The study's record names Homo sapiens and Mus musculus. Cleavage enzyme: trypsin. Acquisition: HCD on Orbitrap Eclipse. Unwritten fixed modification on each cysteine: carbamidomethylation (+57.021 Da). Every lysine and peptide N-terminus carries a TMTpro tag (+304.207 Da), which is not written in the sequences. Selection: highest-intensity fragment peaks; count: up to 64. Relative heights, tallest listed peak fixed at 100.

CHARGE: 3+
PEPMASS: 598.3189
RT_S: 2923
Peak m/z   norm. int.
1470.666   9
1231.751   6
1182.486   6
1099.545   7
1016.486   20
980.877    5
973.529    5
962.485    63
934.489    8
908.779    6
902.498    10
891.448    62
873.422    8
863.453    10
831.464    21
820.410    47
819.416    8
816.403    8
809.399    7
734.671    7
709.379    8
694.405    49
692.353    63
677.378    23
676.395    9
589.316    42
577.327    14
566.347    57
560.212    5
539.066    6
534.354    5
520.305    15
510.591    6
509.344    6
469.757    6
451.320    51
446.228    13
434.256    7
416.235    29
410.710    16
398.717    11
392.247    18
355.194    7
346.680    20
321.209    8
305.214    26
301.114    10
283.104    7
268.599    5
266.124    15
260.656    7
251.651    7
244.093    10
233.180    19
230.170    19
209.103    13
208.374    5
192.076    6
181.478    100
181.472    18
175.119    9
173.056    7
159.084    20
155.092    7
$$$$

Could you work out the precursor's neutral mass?
Evaluating 3 × (m/z − 1.00728) gives 1791.935 Da.

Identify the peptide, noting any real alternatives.
1. SQGDQAAHQDK	99%

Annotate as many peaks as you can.
173.06 GD internal, 209.10 AH internal, 244.09 DQ internal, 266.12 HQ internal, 301.11 QGD internal, 305.21 whole tag, 392.25 b_1, 416.24 y_4++, 451.32 y_1, 520.31 b_2, 566.35 y_2, 577.33 b_3, 676.40 y_3-H2O, 677.38 y_3-NH3, 692.35 b_4, 694.41 y_3, 820.41 b_5, 831.46 y_4, 863.45 a_6, 891.45 b_6, 902.50 y_5, 934.49 a_7, 962.49 b_7, 973.53 y_6, 1099.55 b_8

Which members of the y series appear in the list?
y1, y2, y3, y4, y5 and y6.